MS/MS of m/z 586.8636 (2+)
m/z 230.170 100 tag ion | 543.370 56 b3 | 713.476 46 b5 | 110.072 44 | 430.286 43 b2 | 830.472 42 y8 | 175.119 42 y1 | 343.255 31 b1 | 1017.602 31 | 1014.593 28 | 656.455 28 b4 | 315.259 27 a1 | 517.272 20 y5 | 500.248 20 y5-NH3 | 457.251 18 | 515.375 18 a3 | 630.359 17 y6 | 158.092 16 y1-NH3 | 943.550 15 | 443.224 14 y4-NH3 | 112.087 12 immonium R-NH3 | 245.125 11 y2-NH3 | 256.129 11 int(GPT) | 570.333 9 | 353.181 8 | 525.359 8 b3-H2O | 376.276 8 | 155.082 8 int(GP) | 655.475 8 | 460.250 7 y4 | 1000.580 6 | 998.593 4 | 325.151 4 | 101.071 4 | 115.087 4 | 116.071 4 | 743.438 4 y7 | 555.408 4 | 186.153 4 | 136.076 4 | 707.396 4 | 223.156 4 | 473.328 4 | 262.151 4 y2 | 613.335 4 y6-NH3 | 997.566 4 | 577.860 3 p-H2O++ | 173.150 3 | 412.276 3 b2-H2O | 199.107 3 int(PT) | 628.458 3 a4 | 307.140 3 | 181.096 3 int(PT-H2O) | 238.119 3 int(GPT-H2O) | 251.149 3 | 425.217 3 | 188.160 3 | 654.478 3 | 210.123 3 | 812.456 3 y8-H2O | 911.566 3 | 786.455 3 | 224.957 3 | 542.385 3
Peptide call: [TMT6plex]-LSIIGPTSR
Confidence: very strong
Mods: a TMT 6/10/11-plex tag on the N-terminus; Formula: C49[13C]4H94N13[15N]O15; Error: -0.1 ppm; Share of listed intensity explained: 71%; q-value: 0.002; Taxon: Homo sapiens; Observed mass: 1171.713 Da

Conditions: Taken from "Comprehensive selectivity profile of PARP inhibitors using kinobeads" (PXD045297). The analysed material came from Homo sapiens. Experimental condition: material: lysate mix of HEK293, K-562, HepG2 cells and placenta; method: kinobeads pull-down, TMT labelled. Digested with trypsin.